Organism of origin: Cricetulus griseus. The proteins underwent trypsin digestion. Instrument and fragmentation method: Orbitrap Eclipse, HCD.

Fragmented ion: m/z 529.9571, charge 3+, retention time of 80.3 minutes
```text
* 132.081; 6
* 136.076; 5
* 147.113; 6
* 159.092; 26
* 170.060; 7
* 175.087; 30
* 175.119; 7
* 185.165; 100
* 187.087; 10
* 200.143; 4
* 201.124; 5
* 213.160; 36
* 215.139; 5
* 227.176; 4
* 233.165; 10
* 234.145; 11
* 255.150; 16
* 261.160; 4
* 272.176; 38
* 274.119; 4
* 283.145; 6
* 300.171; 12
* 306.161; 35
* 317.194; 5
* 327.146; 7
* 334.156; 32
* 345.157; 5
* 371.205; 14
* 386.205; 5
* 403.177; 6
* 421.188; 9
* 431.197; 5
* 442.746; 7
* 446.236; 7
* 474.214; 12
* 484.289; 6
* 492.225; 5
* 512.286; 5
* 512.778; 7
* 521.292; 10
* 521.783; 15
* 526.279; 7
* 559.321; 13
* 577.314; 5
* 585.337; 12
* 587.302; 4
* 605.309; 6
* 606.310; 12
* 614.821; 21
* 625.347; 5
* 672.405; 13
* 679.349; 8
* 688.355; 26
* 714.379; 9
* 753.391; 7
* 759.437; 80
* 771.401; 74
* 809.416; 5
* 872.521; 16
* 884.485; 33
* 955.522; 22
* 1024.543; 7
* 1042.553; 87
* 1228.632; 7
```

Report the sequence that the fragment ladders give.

The neutral mass calculated from the precursor m/z 529.9571 and charge 3+ is 1586.849 Da.

With water plus a proton (19.018) as the starting point, the y ladder from the C-terminus reads:
y1 147.113: +128.095 = K
y2 234.145: +87.032 = S
y3 371.205: +137.060 = H
y4 484.289: +113.084 = L/I
y5 585.337: +101.048 = T
y6 714.379: +129.042 = E
y7 771.401: +57.022 = G
y8 884.485: +113.084 = L/I
y9 955.522: +71.037 = A
y10 1042.553: +87.031 = S
y11 1228.632: +186.079 = W
Last y ion to MH+: 359.22 = an unread stretch

Partial sequence: [359.22]WSALGETLHSK. L is written for L/I.

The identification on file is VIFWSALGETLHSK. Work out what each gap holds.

- VIF: calculated 359.221, observed 359.22
Whole peptide: calculated 1586.846 Da, measured 1586.849.

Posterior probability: 99%
Assigned peaks:
* 147.113 = y1
* 159.092 = imm W
* 185.165 = a2
* 213.160 = b2
* 215.139 = int TL
* 233.165 = int IF-CO
* 234.145 = y2
* 261.160 = int IF
* 274.119 = int WS
* 306.161 = int FW-CO
* 327.146 = int WSA-H2O
* 334.156 = int FW
* 345.157 = int WSA
* 371.205 = y3
* 386.205 = y7++
* 403.177 = int FWS-H2O
* 421.188 = int FWS
* 442.746 = y8++
* 484.289 = y4
* 492.225 = int FWSA
* 512.778 = y10-H2O++
* 521.783 = y10++
* 585.337 = y5
* 606.310 = y11-NH3++
* 614.821 = y11++
* 679.349 = y12-H2O++
* 688.355 = y12++
* 714.379 = y6
* 753.391 = y7-H2O
* 771.401 = y7
* 884.485 = y8
* 955.522 = y9
* 1024.543 = y10-H2O
* 1042.553 = y10
* 1228.632 = y11